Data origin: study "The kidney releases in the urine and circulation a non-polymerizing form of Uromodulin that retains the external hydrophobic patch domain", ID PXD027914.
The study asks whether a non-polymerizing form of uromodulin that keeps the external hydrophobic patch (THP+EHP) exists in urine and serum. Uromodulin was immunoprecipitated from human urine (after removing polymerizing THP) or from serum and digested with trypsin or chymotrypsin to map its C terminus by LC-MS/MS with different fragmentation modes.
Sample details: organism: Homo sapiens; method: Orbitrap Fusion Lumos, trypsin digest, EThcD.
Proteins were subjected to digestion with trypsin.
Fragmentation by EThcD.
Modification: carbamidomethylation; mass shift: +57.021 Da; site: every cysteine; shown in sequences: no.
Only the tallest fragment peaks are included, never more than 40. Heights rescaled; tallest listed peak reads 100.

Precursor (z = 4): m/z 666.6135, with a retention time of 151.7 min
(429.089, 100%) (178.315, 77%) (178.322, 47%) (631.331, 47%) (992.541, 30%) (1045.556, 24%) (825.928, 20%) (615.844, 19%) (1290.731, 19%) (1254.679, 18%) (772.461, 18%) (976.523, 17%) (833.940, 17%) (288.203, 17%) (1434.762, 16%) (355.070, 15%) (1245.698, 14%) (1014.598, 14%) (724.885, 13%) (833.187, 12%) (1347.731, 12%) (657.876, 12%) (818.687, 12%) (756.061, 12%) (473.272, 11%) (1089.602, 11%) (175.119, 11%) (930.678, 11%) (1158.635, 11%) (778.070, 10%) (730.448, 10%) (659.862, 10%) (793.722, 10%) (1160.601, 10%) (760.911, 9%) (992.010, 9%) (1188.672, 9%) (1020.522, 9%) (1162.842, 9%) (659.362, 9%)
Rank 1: ITLAPLYPQFADSTVTTVIEEAKR (0.90)
Modifications: none
Formula: C121H195N29O38
Backbone bonds with an ion: 8 of 23
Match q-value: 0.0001
Measured neutral mass: 2662.425 Da
Fragment ions: 631.331 [y(17)+++], 825.928 [z(15)++], 615.844 [z(11)++], 772.461 [b(7)+], 833.940 [y(15)++], 1434.762 [c(13)+], 1014.598 [c(9)+], 724.885 [y(13)++], 1347.731 [c(12)+], 473.272 [y(8)++], 175.119 [y(1)+], 659.862 [z(12)++ 13C], 1160.601 [z(21)++], 659.362 [z(12)++]
Likely interfering peptide: AGVIDFSELLLR (2+), giving 288.203 [y(2)+], 730.448 [y(6)+], 992.541 [y(8)+], 1045.556 [b(10)+], 1158.635 [b(11)+]